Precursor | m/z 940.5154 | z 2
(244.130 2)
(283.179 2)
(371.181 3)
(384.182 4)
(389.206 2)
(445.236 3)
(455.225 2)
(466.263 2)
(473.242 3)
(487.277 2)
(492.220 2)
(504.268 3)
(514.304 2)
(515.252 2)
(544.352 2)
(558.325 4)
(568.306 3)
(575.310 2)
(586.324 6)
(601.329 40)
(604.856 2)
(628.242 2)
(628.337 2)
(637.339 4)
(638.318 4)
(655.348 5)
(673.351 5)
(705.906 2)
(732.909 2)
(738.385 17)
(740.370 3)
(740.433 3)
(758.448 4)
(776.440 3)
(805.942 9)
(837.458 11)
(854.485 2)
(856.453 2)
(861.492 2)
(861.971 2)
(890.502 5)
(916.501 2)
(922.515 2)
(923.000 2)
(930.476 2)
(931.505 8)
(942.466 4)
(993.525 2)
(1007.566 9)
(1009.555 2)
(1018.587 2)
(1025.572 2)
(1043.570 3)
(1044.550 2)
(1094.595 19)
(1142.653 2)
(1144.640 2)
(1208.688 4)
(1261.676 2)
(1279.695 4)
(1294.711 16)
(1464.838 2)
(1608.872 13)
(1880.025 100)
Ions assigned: y4+ (504.268), y5+ +P (601.329), y6+ +H (738.385), y7+ +V (837.458), y9+ +GI (1007.566), y10+ +S (1094.595), y12+ +SL (1294.711), y14+ +GL (1464.838), y14++ (732.909), y15++ +S (776.440), y16+ +G (1608.872), y17++ +I (861.492), b6+ (473.242), b7+ +L (586.324), b8+ +S (673.351), b11+ +LSG (930.476), b12+ +I (1043.570), b13+ +V (1142.653), b14+ +H (1279.695), b6-H2O+ (455.225), b7-H2O+ (568.306), b8-H2O+ (655.348), b12-H2O+ (1025.572), b14-H2O+ (1261.676), a7+ (558.325), parent-H2O++ (931.505), parent+ (1880.025)
Best hit: TGIGSGLSLSGIVHPELSR
P(correct): 0.99
Chemical formula: C81H138N24O27
Monoisotopic mass: 1879.0163 Da
Cleavages seen: 14 of 18
Protein match: Very long-chain specific acyl-CoA dehydrogenase, mitochondrial (Acadvl, P50544)
Taxon: Mus musculus
Measured neutral mass: 1879.016 Da
Stretches of unproven order: T1-G2, E16-R19

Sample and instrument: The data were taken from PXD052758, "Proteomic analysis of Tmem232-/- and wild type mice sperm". The sample originates from Mus musculus. Sample details: material: sperm from caudal epididymis; time: 8 weeks old; multiplexed genotypes: Tmem232 knockout and wild type. The protease here was trypsin. What were the spectra measured on? timsTOF Pro. The software merged each recognised isotope cluster into one peak at charge 1.